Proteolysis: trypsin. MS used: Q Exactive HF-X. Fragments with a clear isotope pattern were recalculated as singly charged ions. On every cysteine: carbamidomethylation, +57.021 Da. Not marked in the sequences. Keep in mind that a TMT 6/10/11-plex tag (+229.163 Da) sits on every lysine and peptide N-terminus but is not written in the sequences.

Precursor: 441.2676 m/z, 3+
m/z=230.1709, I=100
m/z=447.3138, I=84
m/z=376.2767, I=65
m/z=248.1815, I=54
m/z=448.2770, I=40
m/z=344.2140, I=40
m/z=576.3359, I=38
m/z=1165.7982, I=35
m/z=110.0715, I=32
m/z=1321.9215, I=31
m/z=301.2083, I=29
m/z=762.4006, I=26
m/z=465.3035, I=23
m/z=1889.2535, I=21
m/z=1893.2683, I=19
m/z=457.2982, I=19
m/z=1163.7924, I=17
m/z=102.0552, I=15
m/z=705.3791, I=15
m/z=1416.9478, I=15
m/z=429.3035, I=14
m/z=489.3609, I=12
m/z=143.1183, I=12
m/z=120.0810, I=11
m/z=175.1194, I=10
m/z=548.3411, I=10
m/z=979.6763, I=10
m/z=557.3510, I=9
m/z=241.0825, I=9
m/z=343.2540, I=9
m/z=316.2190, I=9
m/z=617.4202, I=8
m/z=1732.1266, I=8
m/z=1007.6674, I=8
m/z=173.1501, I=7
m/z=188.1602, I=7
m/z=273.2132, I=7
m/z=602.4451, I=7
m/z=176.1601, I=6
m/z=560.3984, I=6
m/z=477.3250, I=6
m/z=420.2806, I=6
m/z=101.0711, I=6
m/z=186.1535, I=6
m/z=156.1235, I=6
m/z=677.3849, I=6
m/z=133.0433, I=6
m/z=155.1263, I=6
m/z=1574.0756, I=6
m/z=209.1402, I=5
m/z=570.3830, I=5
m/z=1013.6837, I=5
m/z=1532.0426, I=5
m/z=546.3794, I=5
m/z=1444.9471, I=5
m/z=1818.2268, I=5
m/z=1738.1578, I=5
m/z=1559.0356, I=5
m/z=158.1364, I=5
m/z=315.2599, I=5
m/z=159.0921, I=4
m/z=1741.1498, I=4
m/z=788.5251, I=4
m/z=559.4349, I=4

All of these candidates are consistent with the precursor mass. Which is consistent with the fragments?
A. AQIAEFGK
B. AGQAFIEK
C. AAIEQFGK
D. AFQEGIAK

Answer: D

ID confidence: 99%
Marked peaks: 376.2767 y1, 447.3138 y2, 560.3984 y3, 617.4202 y4, 301.2083 b1, 448.2770 b2, 576.3359 b3, 705.3791 b4, 762.4006 b5, 429.3035 y2-18, 273.2132 a1, 420.2806 a2, 548.3411 a3, 677.3849 a4, 101.0711 immonium Q, 102.0552 immonium E, 120.0810 immonium F, 230.1709 cleaved tag